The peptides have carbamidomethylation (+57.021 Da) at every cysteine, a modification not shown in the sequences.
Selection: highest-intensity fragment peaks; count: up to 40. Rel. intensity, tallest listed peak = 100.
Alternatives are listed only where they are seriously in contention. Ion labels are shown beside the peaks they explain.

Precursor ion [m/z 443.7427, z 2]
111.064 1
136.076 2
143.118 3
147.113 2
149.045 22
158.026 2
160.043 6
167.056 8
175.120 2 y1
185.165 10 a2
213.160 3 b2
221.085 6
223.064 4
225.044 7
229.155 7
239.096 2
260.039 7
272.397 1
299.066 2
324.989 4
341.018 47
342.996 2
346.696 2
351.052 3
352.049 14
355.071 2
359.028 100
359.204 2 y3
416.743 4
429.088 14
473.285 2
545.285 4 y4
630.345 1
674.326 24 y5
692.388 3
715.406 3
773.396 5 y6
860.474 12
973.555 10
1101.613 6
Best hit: IVEWSPR, probable, 85%
Modifications: none | Calculated monoisotopic mass: 885.4709 Da | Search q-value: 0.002 | Organism: Homo sapiens | Neutral mass: 885.471 Da | Peptide ends: one end was not made by the enzyme

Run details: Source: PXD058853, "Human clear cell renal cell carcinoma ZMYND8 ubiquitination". Organism of origin: Homo sapiens. Sample conditions: strain: HEK293T; material: cell lysate immunoprecipitate; genotype: overexpression of tagged ZMYND8, ubiquitin and SPOP. Protease: trypsin. Analysis was carried out on LTQ Orbitrap Elite. The software merged each recognised isotope cluster into one peak at charge 1.